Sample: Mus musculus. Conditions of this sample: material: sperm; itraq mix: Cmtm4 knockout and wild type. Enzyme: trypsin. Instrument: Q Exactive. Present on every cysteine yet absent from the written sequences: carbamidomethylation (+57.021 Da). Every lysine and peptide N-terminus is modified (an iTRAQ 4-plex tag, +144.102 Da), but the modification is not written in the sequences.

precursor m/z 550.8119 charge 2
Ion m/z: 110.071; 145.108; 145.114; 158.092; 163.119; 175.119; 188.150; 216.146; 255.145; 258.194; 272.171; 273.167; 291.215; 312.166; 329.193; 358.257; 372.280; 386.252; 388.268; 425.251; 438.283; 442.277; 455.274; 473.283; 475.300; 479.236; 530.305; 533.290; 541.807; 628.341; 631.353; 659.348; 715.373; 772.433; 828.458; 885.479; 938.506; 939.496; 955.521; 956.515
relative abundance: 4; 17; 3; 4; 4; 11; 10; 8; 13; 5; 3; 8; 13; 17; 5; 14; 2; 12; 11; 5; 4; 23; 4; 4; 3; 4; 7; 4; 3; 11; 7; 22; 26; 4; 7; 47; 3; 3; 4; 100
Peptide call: AGLSGEIGPR
ID confidence: confident, 99%
PTMs: only the fixed ones; Molecular formula: C44[13C]3H81N14[15N]O15; Matched intensity: 63%; Source protein: Actin-related protein T2 (Actrt2, Q9D9L5); Position in protein: 23-32; Organism: Mus musculus
Explained peaks: 145.108 (cleaved tag); 158.092 (y1-NH3); 175.119 (y1); 188.150 (a1); 216.146 (b1); 255.145 (y2-NH3); 272.171 (y2); 273.167 (b2); 312.166 (y3-NH3); 329.193 (y3); 358.257 (a3); 386.252 (b3); 425.251 (y4-NH3); 442.277 (y4); 455.274 (b4-H2O); 473.283 (b4); 530.305 (b5); 541.807 (p-H2O++); 628.341 (y6); 631.353 (a6); 659.348 (b6); 715.373 (y7); 772.433 (b7); 828.458 (y8); 885.479 (y9)